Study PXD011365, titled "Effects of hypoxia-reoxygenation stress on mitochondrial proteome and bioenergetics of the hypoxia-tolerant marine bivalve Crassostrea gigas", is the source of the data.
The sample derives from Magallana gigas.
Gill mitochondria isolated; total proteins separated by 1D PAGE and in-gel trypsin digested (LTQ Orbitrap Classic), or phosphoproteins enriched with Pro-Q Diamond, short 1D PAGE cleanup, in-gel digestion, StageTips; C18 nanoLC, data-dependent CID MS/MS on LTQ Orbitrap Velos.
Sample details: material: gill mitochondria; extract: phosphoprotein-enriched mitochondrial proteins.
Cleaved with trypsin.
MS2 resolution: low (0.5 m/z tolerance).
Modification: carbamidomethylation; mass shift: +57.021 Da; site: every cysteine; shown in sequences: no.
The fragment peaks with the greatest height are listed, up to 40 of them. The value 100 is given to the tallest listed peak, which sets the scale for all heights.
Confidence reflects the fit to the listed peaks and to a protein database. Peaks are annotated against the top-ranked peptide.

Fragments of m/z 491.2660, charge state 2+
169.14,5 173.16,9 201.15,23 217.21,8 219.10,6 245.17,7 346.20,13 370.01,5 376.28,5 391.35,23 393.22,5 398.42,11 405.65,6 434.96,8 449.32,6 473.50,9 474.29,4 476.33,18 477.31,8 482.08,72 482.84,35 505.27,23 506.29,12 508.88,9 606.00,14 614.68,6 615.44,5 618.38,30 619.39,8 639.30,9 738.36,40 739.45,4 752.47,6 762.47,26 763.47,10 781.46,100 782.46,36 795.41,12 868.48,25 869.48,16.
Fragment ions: 173.16 -> a2 | 201.15 -> b2 | 346.20 -> b3-H2O | 376.28 -> y4 | 391.35 -> y7++ | 434.96 -> y8++ | 449.32 -> a4 | 477.31 -> b4 | 482.08 -> precursor-H2O++ | 505.27 -> y5 | 618.38 -> y6 | 619.39 -> y6 iso1 | 781.46 -> y7 | 782.46 -> y7 iso1 | 868.48 -> y8 | 869.48 -> y8 iso1
Likeliest peptide: ISYIEASAK - 0.99
Mods: none
Chemical formula: C44H72N10O15
Theoretical neutral mass: 980.5179 Da
Matched intensity: 60%
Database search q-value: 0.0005